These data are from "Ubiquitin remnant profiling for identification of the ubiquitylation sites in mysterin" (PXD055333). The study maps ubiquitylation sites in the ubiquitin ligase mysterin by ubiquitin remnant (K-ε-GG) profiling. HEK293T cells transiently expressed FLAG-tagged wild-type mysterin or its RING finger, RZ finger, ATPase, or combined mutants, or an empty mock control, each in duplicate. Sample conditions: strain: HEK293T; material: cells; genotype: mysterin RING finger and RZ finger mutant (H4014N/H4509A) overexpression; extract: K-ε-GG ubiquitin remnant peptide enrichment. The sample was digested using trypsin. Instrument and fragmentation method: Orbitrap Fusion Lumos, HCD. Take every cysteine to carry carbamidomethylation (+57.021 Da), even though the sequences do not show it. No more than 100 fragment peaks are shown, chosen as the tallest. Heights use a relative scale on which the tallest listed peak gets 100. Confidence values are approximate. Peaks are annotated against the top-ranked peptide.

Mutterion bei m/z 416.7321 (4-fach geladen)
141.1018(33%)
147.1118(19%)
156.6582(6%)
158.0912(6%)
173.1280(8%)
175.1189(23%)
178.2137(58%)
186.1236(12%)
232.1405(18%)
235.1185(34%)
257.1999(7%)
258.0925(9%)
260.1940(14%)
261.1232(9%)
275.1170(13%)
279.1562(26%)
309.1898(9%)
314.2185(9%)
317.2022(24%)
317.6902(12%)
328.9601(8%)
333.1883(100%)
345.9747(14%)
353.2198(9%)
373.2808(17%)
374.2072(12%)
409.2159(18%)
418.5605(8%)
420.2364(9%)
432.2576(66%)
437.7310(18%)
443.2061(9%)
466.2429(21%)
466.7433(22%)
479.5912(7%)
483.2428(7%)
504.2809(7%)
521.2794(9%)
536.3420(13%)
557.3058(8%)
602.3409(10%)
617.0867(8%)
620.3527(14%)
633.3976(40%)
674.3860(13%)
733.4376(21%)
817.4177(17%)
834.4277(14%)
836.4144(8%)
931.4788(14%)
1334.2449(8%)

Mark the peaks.
175.1189 is y1 +R | 232.1405 is y2 +G | 333.1883 is y3 +T | 432.2576 is y4 +V | 834.4277 is y6 +CK(gg) | 931.4788 is y7 +P | 466.2429 is y7²⁺ | 374.2072 is y12⁴⁺ | 317.6902 is b6²⁺ | 733.4376 is b7 +V | 158.0912 is y1-NH3 | 141.1018 is b3-H2O²⁺ | 420.2364 is internal GKPH | 466.7433 is y7²⁺ 13C

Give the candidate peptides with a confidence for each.
IGKPHTVPCK(gg)VTGR
Estimated confidence: 99%